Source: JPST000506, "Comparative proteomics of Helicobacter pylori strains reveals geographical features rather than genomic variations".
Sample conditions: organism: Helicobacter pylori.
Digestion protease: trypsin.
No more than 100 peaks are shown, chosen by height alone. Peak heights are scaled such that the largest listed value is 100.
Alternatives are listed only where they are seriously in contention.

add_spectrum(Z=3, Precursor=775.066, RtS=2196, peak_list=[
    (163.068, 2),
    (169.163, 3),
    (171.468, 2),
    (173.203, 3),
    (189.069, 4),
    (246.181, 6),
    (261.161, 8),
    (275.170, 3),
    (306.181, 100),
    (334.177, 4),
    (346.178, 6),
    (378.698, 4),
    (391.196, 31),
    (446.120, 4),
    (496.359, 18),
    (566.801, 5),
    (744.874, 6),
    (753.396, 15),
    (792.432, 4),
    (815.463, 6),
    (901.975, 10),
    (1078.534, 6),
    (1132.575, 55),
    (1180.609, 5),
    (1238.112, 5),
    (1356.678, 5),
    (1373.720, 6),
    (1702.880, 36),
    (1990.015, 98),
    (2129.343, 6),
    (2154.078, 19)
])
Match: (cam)-LYGMVTLDQIHEIMQTFVK (leaning)
Ions assigned:
y2 +VK 246.181
y6 753.396
y9 +HEI 1132.575
y9++ 566.801
y11 +QI 1373.720
y12++ +D 744.874
y14 +TL 1702.880
y17 +GMV 1990.015
b2 +(cam)-LY 334.177
b3 +G 391.196
b9 1078.534
y11-NH3 1356.678
a2 306.181
internal-GM 189.069